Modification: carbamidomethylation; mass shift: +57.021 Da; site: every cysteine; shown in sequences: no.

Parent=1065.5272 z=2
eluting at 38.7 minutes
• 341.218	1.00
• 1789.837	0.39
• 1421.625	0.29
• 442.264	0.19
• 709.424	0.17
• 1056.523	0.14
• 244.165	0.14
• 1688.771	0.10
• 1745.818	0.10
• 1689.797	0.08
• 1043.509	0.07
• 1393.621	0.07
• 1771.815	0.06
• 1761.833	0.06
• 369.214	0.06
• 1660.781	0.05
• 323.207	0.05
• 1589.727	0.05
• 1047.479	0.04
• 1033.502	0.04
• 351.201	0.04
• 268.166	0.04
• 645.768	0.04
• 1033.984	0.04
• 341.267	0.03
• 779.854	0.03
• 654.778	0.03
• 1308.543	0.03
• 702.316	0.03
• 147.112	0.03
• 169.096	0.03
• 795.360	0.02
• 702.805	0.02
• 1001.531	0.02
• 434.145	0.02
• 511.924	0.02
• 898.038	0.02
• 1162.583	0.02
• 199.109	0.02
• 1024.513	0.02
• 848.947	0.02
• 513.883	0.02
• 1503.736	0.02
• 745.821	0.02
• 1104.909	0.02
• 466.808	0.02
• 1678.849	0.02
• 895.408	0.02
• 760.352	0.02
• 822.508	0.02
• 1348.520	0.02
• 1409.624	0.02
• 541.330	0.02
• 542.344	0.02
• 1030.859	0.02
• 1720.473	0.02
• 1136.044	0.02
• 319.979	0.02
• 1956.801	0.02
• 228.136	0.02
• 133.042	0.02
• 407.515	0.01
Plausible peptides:
1. SWCPERNFSGSIPAVTPPK (highly likely)
Modifications: only the fixed ones; Theoretical neutral mass: 2129.0364 Da; Precursor mass error: +1.6 ppm; Cleavages seen: 8 of 18; Observed mass: 2129.040 Da
Peak labels: 147.112: y1, 244.165: y2, 341.218: y3, 442.264: y4, 541.330: y5, 709.424: y7, 822.508: y8, 848.947: y16 2+, 434.145: b3, 1308.543: b11, 654.778: b11 2+, 1421.625: b12, 1589.727: b14, 795.360: b14 2+, 1688.771: b15, 1789.837: b16, 895.408: b16 2+, 323.207: y3-H2O, 645.768: b11-H2O 2+, 702.316: b12-H2O 2+, 702.805: b12-NH3 2+, 1771.815: b16-H2O, 1393.621: a12, 1660.781: a15, 1761.833: a16, 1056.523: parent-H2O 2+, 169.096: internal PA, 199.109: internal TP, 268.166: internal PAV, 369.214: internal SIPA, 133.042: immonium C(cam)

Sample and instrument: Sample conditions: run type: standard. Fragmentation | HCD. These are synthetic peptides, not a digest.